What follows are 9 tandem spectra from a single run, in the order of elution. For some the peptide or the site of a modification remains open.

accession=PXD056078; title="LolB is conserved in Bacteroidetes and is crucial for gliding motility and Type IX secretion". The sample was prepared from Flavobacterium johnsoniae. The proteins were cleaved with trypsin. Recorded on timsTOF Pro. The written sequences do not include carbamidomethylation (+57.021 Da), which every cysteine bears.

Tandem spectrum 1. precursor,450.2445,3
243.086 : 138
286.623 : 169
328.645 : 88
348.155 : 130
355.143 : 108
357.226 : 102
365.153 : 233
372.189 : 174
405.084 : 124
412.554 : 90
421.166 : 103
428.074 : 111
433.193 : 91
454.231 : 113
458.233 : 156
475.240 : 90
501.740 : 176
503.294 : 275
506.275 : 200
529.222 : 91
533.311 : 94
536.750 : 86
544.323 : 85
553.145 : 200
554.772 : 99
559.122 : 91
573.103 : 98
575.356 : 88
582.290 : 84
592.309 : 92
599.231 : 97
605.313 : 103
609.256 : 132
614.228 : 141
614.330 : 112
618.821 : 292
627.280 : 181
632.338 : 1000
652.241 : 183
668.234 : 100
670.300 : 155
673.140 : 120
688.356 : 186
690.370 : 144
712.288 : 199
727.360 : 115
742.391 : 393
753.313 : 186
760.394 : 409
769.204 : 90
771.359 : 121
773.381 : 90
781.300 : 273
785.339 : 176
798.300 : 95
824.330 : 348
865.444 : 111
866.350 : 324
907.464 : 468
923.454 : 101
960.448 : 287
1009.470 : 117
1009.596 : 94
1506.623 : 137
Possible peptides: none found
Measured neutral mass: 1347.712 Da

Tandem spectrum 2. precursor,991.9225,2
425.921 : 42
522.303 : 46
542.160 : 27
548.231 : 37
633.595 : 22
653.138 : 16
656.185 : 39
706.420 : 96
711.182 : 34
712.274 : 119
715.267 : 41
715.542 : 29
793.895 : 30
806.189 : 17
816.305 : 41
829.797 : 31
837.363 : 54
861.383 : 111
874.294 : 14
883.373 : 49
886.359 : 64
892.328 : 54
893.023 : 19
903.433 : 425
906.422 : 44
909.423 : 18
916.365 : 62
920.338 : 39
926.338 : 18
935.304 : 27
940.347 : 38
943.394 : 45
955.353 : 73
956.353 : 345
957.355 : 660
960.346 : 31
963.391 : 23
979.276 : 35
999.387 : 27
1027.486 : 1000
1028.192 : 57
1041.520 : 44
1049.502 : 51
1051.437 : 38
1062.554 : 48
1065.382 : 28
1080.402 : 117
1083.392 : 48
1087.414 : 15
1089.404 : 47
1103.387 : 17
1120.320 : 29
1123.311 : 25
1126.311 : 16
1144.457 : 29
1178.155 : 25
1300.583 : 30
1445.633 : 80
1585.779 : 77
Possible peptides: no confident match
Measured neutral mass: 1981.830 Da

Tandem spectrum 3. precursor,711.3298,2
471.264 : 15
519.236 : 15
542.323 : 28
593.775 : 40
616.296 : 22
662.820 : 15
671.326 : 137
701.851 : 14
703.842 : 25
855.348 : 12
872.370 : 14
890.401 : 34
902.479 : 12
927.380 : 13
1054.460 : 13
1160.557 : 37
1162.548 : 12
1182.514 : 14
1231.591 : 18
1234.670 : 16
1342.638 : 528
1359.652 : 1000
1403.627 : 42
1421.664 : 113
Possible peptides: no confident match
Measured neutral mass: 1420.645 Da

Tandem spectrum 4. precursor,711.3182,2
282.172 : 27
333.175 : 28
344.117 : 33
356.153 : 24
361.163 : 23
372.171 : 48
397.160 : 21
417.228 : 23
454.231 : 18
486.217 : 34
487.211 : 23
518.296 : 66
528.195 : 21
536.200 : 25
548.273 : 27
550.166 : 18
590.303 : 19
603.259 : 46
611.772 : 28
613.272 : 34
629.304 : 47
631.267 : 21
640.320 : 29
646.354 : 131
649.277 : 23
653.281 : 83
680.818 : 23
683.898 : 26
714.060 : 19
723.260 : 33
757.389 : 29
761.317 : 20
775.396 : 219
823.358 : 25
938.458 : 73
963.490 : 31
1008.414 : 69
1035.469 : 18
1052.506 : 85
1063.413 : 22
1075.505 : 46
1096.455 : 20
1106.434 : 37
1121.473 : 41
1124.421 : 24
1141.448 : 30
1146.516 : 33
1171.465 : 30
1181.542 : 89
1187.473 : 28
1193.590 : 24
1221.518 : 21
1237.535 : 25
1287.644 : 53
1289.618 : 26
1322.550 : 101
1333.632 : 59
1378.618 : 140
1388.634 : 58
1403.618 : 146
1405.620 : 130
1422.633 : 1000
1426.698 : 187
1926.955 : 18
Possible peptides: no confident match
Measured neutral mass: 1420.622 Da

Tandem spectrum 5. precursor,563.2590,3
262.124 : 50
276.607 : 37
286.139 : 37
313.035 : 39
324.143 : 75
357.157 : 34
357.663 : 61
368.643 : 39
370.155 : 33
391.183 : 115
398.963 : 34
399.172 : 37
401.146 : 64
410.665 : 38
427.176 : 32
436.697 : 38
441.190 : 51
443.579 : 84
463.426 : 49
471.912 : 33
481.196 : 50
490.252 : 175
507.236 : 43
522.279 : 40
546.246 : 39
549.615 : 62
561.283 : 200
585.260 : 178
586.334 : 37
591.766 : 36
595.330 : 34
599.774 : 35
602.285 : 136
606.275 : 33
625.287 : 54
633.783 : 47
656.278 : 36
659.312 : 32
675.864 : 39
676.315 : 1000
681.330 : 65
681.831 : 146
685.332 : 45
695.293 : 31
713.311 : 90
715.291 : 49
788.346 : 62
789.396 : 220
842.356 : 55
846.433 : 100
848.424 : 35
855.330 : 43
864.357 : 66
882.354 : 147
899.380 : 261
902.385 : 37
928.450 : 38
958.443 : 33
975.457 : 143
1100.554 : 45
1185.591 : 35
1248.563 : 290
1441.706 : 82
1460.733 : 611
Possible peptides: no peptide assigned
Measured neutral mass: 1686.755 Da

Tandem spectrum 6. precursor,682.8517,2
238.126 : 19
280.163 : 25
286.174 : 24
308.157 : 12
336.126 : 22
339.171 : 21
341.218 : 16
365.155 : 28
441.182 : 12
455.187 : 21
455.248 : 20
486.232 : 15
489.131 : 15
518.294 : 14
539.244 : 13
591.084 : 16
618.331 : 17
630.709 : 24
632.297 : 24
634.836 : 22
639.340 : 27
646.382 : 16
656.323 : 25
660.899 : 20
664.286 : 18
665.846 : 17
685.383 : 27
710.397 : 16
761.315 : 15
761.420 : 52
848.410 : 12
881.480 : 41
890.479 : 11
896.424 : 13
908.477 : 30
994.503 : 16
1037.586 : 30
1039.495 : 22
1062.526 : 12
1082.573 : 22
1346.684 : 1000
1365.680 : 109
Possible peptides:
1. EPVMFDKITER	0.85
Modified residues: none; Backbone bonds with an ion: 5 of 10; Measured neutral mass: 1363.689 Da
Fragment assignments:
238.126 : 19 (unknown)
280.163 : 25 (unknown)
286.174 : 24 (unknown)
308.157 : 12 (b3-H2O)
336.126 : 22 (unknown)
339.171 : 21 (unknown)
341.218 : 16 (unknown)
365.155 : 28 (unknown)
441.182 : 12 (unknown)
455.187 : 21 (unknown)
455.248 : 20 (unknown)
486.232 : 15 (unknown)
489.131 : 15 (unknown)
518.294 : 14 (y4)
539.244 : 13 (unknown)
591.084 : 16 (unknown)
618.331 : 17 (y10++)
630.709 : 24 (unknown)
632.297 : 24 (unknown)
634.836 : 22 (unknown)
639.340 : 27 (unknown)
646.382 : 16 (y5)
656.323 : 25 (unknown)
660.899 : 20 (unknown)
664.286 : 18 (unknown)
665.846 : 17 (unknown)
685.383 : 27 (unknown)
710.397 : 16 (unknown)
761.315 : 15 (unknown)
761.420 : 52 (y6)
848.410 : 12 (unknown)
881.480 : 41 (unknown)
890.479 : 11 (y7-H2O)
896.424 : 13 (unknown)
908.477 : 30 (y7)
994.503 : 16 (unknown)
1037.586 : 30 (unknown)
1039.495 : 22 (unknown)
1062.526 : 12 (unknown)
1082.573 : 22 (unknown)
1346.684 : 1000 (unknown)
1365.680 : 109 (unknown)

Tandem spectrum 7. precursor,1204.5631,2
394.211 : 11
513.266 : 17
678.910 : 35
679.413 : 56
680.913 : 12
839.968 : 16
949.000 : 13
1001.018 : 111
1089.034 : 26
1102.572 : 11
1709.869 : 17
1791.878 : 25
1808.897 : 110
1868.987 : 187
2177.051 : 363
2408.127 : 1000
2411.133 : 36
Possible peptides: no peptide assigned
Measured neutral mass: 2407.112 Da

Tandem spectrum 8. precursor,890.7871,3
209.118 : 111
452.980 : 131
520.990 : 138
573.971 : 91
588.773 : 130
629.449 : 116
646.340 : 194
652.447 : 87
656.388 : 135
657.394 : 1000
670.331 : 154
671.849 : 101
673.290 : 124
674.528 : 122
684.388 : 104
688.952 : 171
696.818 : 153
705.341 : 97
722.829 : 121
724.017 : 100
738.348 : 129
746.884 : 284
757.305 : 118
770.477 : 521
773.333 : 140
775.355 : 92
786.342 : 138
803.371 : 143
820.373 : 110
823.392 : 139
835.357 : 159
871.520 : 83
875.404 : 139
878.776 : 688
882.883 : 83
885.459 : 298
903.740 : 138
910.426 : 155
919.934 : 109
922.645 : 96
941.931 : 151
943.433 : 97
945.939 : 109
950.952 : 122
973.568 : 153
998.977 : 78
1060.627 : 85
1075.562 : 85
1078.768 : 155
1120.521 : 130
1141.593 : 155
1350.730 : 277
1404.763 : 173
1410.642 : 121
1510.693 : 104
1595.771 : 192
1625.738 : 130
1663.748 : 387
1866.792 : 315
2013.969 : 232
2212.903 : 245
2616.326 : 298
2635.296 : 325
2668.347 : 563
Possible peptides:
1. ELFNWENKNFSTTSTTLPSVNIK	0.60
Measured neutral mass: 2669.339 Da
Fragment assignments:
209.118 : 111 (unknown)
452.980 : 131 (unknown)
520.990 : 138 (unknown)
573.971 : 91 (unknown)
588.773 : 130 (unknown)
629.449 : 116 (unknown)
646.340 : 194 (unknown)
652.447 : 87 (unknown)
656.388 : 135 (unknown)
657.394 : 1000 (y6)
670.331 : 154 (unknown)
671.849 : 101 (unknown)
673.290 : 124 (b5-NH3)
674.528 : 122 (unknown)
684.388 : 104 (unknown)
688.952 : 171 (unknown)
696.818 : 153 (b11-NH3++)
705.341 : 97 (b11++)
722.829 : 121 (unknown)
724.017 : 100 (unknown)
738.348 : 129 (unknown)
746.884 : 284 (unknown)
757.305 : 118 (unknown)
770.477 : 521 (y7)
773.333 : 140 (unknown)
775.355 : 92 (unknown)
786.342 : 138 (unknown)
803.371 : 143 (unknown)
820.373 : 110 (unknown)
823.392 : 139 (unknown)
835.357 : 159 (unknown)
871.520 : 83 (y8)
875.404 : 139 (unknown)
878.776 : 688 (unknown)
882.883 : 83 (unknown)
885.459 : 298 (unknown)
903.740 : 138 (unknown)
910.426 : 155 (unknown)
919.934 : 109 (unknown)
922.645 : 96 (unknown)
941.931 : 151 (b16-H2O++)
943.433 : 97 (unknown)
945.939 : 109 (unknown)
950.952 : 122 (b16++)
973.568 : 153 (unknown)
998.977 : 78 (b17-NH3++)
1060.627 : 85 (unknown)
1075.562 : 85 (y19-NH3++)
1078.768 : 155 (unknown)
1120.521 : 130 (unknown)
1141.593 : 155 (unknown)
1350.730 : 277 (unknown)
1404.763 : 173 (unknown)
1410.642 : 121 (unknown)
1510.693 : 104 (b12)
1595.771 : 192 (unknown)
1625.738 : 130 (unknown)
1663.748 : 387 (unknown)
1866.792 : 315 (unknown)
2013.969 : 232 (b17)
2212.903 : 245 (unknown)
2616.326 : 298 (unknown)
2635.296 : 325 (unknown)
2668.347 : 563 (unknown)

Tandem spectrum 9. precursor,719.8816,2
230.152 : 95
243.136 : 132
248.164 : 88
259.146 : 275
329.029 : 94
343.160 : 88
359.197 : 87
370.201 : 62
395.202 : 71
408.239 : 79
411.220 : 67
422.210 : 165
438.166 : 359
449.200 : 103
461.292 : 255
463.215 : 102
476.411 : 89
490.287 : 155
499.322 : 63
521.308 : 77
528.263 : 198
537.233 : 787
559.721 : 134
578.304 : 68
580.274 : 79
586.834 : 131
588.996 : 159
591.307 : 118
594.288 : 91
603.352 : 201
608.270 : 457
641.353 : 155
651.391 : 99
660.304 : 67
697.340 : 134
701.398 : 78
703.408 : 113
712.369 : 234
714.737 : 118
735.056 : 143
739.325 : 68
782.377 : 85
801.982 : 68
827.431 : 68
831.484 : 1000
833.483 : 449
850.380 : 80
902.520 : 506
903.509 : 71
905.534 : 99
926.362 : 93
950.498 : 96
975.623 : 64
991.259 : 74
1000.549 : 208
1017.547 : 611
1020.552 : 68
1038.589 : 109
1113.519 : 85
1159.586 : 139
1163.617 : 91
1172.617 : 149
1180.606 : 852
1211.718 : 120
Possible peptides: unassigned
Measured neutral mass: 1437.749 Da